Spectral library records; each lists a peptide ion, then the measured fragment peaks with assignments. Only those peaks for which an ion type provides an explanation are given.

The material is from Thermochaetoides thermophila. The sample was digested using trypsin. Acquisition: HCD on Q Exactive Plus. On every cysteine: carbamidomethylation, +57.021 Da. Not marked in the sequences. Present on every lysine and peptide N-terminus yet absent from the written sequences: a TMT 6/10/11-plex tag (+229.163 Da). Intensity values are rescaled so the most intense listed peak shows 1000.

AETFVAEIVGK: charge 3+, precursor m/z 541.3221
102.055 = 84 <imm(E)>;
120.080 = 67 <imm(F)>;
201.086 = 115 <int(AE)>;
230.169 = 64 <whole tag>;
266.685 = 24 <y3++>;
300.154 = 18 <int(VAE)>;
376.274 = 138 <y1>;
430.249 = 39 <b2>;
433.296 = 1000 <y2>;
531.296 = 108 <b3>;
532.364 = 692 <y3>;
645.448 = 153 <y4>;
650.369 = 45 <a4>;
660.355 = 25 <b4-H2O>;
678.364 = 554 <b4>;
749.437 = 40 <a5>;
756.479 = 19 <y5-H2O>;
774.491 = 63 <y5>;
777.432 = 435 <b5>;
845.527 = 42 <y6>;
848.469 = 342 <b6>;
949.514 = 55 <a7>;
977.511 = 663 <b7>;
1090.594 = 41 <b8>;
1091.592 = 42 <b8 isotope>
How sure: 99%

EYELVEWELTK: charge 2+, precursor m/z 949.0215
136.075 = 113 <imm(Y)>;
159.091 = 118 <imm(W)>;
230.170 = 1000 <whole tag>;
331.217 = 151 <a1>;
359.212 = 493 <b1>;
376.275 = 741 <y1>;
477.322 = 391 <y2>;
522.275 = 219 <b2>;
590.407 = 330 <y3>;
623.323 = 136 <a3>;
651.317 = 731 <b3>;
719.452 = 255 <y4>;
764.400 = 651 <b4>;
863.470 = 527 <b5>;
905.528 = 354 <y5>;
940.013 = 167 <precursor-H2O++>;
940.513 = 284 <precursor-NH3++>;
992.512 = 634 <b6>;
1034.571 = 483 <y6>;
1133.639 = 254 <y7>;
1178.588 = 166 <b7>;
1246.721 = 159 <y8>;
1307.637 = 330 <b8>;
1420.720 = 138 <b9>
How sure: 99%

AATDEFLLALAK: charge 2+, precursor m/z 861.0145
120.081 = 78 <imm(F)>;
230.170 = 854 <whole tag>;
273.212 = 177 <a1>;
301.206 = 425 <b1>;
344.249 = 121 <a2>;
372.244 = 366 <b2>;
376.275 = 755 <y1>;
447.312 = 669 <y2>;
473.291 = 203 <b3>;
560.396 = 542 <y3>;
588.318 = 1000 <b4>;
631.433 = 749 <y4>;
689.366 = 119 <a5>;
717.361 = 596 <b5>;
744.518 = 560 <y5>;
836.435 = 145 <a6>;
852.011 = 302 <precursor-H2O++>;
857.602 = 319 <y6>;
864.430 = 878 <b6>;
949.516 = 121 <a7>;
977.513 = 876 <b7>;
1004.670 = 229 <y7>;
1090.597 = 648 <b8>;
1133.713 = 312 <y8>;
1161.634 = 618 <b9>;
1248.739 = 119 <y9>;
1274.719 = 239 <b10>;
1345.759 = 121 <b11>;
1349.786 = 114 <y10>;
1420.830 = 77 <y11>
How sure: 99%

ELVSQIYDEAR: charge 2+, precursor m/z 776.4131
136.075 = 138 <imm(Y)>;
158.092 = 119 <y1-NH3>;
175.119 = 465 <y1>;
229.129 = 127 <y2-NH3>;
230.170 = 530 <whole tag>;
246.155 = 827 <y2>;
331.217 = 256 <a1>;
359.212 = 763 <b1>;
375.198 = 1000 <y3>;
444.301 = 145 <a2>;
472.296 = 669 <b2>;
490.225 = 96 <y4>;
543.369 = 106 <a3>;
571.364 = 681 <b3>;
636.262 = 83 <y5-NH3>;
653.289 = 139 <y5>;
658.397 = 245 <b4>;
758.462 = 101 <a5>;
766.373 = 120 <y6>;
767.411 = 255 <precursor-H2O++>;
768.446 = 115 <b5-H2O>;
786.455 = 791 <b5>;
894.430 = 125 <y7>;
899.540 = 564 <b6>;
981.462 = 660 <y8>;
1062.606 = 165 <b7>;
1080.527 = 443 <y9>;
1177.628 = 625 <b8>;
1193.614 = 597 <y10>;
1306.672 = 280 <b9>;
1377.698 = 89 <b10>
How sure: 99%